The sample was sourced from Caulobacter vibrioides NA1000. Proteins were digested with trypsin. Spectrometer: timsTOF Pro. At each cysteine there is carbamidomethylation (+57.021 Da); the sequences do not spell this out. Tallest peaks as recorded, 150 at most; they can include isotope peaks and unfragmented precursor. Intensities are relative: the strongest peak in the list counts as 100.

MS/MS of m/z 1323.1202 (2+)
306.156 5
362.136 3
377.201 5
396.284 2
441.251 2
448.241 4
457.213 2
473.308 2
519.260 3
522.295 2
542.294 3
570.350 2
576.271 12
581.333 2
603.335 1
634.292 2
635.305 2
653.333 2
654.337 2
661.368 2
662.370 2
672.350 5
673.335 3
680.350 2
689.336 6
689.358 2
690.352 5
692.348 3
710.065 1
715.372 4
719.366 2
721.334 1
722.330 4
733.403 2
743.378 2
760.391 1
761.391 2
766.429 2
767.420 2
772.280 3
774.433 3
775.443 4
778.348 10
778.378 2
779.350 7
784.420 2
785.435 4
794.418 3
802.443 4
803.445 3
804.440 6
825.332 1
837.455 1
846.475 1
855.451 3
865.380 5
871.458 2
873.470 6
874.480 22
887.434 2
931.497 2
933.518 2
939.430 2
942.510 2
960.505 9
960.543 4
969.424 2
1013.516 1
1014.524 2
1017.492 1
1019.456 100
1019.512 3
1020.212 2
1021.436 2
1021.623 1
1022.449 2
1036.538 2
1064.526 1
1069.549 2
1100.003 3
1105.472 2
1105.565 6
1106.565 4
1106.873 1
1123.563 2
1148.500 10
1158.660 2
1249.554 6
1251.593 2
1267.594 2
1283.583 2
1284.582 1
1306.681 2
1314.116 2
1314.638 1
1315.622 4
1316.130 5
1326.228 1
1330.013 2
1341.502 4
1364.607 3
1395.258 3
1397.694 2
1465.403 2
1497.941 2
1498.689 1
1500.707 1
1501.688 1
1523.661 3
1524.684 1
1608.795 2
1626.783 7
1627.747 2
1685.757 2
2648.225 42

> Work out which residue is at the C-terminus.
Arginine (R)

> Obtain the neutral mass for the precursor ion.
2644.226 Da, found by subtracting 1.00728 from the m/z and multiplying the difference by 2.

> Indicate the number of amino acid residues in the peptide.
A total of 25 residues.

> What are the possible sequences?
LTTMELIASYCLTEPGSGSDAAAMR
Chance of being right: 0.99

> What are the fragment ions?
y2 = 306.16 | int TME = 362.14 | y3 = 377.20 | y4 = 448.24 | b5 = 576.27 | y6 = 634.29 | b6 = 689.36 | y7 = 721.33 | y8 = 778.35 | y8 13C = 779.35 | b7-H2O = 784.42 | b7 = 802.44 | b7 13C = 803.45 | b8-H2O = 855.45 | y9 = 865.38 | b8 = 873.47 | b9-H2O = 942.51 | b9 = 960.51 | y11 = 1019.46 | y21²⁺ = 1100.00 | b10-H2O = 1105.57 | b10-H2O 13C = 1106.57 | b10 = 1123.56 | y12 = 1148.50 | y13 = 1249.55 | b11 = 1283.58 | b11 13C = 1284.58 | p-H2O²⁺ = 1314.12 | b14-H2O = 1608.80 | b14 = 1626.78 | y16 = 1685.76